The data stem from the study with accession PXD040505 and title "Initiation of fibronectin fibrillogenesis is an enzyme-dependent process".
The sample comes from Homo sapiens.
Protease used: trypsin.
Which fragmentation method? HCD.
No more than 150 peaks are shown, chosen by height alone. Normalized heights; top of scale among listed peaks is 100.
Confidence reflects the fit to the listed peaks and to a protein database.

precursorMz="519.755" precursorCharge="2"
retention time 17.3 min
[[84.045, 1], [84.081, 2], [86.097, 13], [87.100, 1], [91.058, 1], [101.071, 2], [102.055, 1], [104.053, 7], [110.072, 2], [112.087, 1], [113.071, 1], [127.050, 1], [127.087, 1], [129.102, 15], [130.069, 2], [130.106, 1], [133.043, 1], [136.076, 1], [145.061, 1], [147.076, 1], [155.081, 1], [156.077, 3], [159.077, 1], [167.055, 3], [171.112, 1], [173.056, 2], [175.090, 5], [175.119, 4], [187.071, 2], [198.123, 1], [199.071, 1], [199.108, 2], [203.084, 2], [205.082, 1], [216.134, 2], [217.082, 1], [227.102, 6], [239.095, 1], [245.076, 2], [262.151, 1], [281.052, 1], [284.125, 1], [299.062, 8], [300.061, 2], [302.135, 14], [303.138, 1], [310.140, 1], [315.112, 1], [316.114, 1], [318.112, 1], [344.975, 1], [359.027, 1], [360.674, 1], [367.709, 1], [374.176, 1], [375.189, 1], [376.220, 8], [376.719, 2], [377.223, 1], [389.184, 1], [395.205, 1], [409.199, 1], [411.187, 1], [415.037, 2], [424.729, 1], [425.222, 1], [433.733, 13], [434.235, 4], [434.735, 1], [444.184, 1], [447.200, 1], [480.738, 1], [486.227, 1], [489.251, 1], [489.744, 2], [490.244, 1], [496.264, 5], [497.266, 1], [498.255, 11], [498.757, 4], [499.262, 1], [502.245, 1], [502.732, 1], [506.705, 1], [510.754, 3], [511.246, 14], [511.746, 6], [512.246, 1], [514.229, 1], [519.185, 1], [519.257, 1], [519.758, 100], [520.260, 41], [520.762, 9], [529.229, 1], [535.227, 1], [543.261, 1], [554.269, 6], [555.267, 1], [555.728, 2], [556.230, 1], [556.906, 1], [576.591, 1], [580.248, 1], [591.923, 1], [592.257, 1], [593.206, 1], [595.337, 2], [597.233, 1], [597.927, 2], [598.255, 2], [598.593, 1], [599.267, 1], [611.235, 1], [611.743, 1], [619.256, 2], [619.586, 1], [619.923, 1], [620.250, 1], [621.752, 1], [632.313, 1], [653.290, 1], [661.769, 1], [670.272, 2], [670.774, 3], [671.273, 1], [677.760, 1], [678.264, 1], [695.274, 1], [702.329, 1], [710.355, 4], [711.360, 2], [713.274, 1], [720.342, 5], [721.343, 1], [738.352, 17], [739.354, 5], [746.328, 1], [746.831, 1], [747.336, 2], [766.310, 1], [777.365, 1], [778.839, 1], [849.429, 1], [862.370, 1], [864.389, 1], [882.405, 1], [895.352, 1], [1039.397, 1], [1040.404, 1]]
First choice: [Carbamyl]-EDRVPHSR [0.40]
Measured neutral mass: 1037.495 Da
Interpreted peaks: 175.12 -> y1+ +R, 262.15 -> y2+ +S, 496.26 -> y4+ +PH, 595.34 -> y5+ +V, 376.22 -> y6++ +R, 433.73 -> y7++ +D, 173.06 -> b1+ +[Carbamyl]-E, 444.18 -> b3+ +DR, 777.37 -> b6+ +VPH, 389.18 -> b6++, 864.39 -> b7+ +S, 367.71 -> y6-NH3++, 849.43 -> y7-NH3+, 424.73 -> y7-H2O++, 425.22 -> y7-NH3++, 145.06 -> a1+, 510.75 -> prec-H2O++, 511.25 -> prec-NH3++, 519.76 -> prec++, 84.05 -> imm. E-H2O, 102.06 -> imm. E, 110.07 -> imm. H, 112.09 -> imm. R-NH3, 376.72 -> y6++ M+1, 377.22 -> y6++ M+2, 434.24 -> y7++ M+1, 434.74 -> y7++ M+2, 497.27 -> y4+ M+1, 511.75 -> prec-NH3++ M+1, 512.25 -> prec-NH3++ M+2, 520.26 -> prec++ M+1, 520.76 -> prec++ M+2